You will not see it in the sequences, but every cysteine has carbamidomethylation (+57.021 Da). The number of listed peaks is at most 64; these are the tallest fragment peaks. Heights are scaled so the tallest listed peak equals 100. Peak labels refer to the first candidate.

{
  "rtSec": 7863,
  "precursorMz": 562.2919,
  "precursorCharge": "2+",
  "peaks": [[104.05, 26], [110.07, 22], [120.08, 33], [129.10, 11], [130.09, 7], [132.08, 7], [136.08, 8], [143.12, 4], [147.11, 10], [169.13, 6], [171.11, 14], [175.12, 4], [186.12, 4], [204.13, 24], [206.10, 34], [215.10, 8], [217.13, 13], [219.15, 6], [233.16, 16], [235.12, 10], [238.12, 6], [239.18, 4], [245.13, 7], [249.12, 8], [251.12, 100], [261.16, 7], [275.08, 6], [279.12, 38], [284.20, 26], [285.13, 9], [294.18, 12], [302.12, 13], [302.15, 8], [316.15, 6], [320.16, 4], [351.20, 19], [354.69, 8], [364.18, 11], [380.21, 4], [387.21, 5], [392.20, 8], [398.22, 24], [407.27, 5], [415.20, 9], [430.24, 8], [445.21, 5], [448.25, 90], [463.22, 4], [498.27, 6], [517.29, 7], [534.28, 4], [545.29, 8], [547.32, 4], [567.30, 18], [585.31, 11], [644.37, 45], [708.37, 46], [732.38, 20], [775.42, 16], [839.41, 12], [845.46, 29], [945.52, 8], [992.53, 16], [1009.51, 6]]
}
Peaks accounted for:
147.11 y1 +K
204.13 y2 +G
351.20 y3 +F
448.25 y4 +P
585.31 y5 +H
732.38 y6 +F
845.46 y7 +L
992.53 y8 +F
279.12 b2 +MF
392.20 b3 +L
129.10 y1-H2O
130.09 y1-NH3
186.12 y2-H2O
430.24 y4-H2O
251.12 a2
217.13 int. PF-CO
233.16 int. FL-CO
235.12 int. HP
245.13 int. PF
261.16 int. FL
285.13 int. FH
302.15 int. PFG
398.22 int. LFH
545.29 int. FLFH
104.05 immonium M
110.07 immonium H
120.08 immonium F
Peptide candidates:
1) MFLFHPFGK | secure
Modifications: none
Error: +0.7 ppm
Matched intensity: 59%
Precursor neutral mass: 1122.569 Da

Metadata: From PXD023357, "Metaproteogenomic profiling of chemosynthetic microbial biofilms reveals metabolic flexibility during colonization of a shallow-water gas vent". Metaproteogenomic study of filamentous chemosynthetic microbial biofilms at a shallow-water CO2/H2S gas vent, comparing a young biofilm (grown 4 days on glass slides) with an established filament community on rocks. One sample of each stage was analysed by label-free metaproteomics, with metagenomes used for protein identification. Sample details: organism: microbial mat metagenome (Epsilon- and Gammaproteobacteria); material: filamentous microbial biofilm; setting: shallow-water marine gas vent, about 3 m depth; extract: total protein, Laemmli buffer and urea, in-gel trypsin digest; method: label-free nanoLC-MS/MS, C18, Q Exactive HF, data-dependent acquisition. The digest was prepared with trypsin.